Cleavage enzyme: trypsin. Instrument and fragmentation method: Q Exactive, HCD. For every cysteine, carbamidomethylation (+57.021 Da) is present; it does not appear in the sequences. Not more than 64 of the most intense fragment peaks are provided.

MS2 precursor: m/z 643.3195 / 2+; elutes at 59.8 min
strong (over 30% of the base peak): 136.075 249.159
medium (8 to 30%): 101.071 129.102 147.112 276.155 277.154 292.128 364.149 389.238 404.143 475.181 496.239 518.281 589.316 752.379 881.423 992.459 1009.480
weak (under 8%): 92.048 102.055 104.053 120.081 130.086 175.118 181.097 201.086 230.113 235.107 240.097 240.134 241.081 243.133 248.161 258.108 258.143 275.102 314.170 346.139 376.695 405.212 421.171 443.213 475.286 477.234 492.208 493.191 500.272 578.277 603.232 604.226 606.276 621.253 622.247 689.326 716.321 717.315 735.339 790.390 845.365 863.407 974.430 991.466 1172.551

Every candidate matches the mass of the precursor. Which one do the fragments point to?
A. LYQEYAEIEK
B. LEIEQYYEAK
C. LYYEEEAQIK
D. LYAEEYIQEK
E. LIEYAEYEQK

A = LYQEYAEIEK. b and y ions with a match: 12 for A, 3 for B, 4 for C, 8 for D and 2 for E.

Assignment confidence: 99%
Fragment ions:
101.07 → Imm-Q
102.06 → Imm-E
129.10 → y1-H2O
130.09 → y1-NH3
136.08 → Imm-Y
147.11 → y1
201.09 → AE internal
230.11 → QE-CO internal
235.11 → YA internal
240.10 → QE-H2O internal
243.13 → EI internal
249.16 → a2
258.11 → QE internal
258.14 → y2-H2O
276.16 → y2
277.15 → b2
292.13 → YQ internal
314.17 → AEI internal
346.14 → EYA-H2O internal
364.15 → EYA internal
376.70 → y6 2+
389.24 → y3
405.21 → b3
421.17 → YQE internal
443.21 → AEIE internal
477.23 → YAEI internal
492.21 → QEYA internal
493.19 → EYAE internal
496.24 → y8-H2O 2+
500.27 → y4-H2O
518.28 → y4
589.32 → y5
752.38 → y6
863.41 → y7-H2O
881.42 → y7
991.47 → y8-H2O
1009.48 → y8
1172.55 → y9